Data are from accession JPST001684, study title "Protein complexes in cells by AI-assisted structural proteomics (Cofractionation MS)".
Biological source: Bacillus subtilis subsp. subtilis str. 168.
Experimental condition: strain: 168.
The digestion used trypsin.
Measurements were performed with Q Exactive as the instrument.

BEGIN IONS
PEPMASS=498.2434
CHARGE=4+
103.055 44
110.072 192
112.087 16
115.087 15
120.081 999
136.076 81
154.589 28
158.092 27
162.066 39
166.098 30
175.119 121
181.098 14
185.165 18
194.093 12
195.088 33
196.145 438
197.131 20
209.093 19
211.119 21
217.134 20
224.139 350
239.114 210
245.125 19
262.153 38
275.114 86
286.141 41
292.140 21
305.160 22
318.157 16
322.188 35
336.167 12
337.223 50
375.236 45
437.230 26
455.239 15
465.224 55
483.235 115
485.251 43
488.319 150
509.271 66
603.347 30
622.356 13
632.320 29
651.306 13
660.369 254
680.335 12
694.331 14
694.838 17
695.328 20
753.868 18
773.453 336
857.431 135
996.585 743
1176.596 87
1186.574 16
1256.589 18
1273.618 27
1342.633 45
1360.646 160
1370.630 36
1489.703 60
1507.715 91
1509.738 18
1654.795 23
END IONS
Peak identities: immonium F (120.081); b2 (239.114); immonium H (110.072); y10 (1360.646); y6 (857.431); y1 (175.119); b4 (483.235); y11 (1507.715); y8 (1176.596); immonium Y (136.076); y11-18 (1489.703); b4-18 (465.224); y10-18 (1342.633); y3 (485.251); y2 (322.188); y4 (632.320); y9 (1273.618); y1-17 (158.092); y12 (1654.795); y2-17 (305.160); a2 (211.119); y9-17 (1256.589); immonium R-17 (112.087); b3-18 (318.157); a4 (455.239); b3 (336.167)
Best match: HTPFFSN[Ammonia-loss]YRPQFYFR (40%) / something else (60%)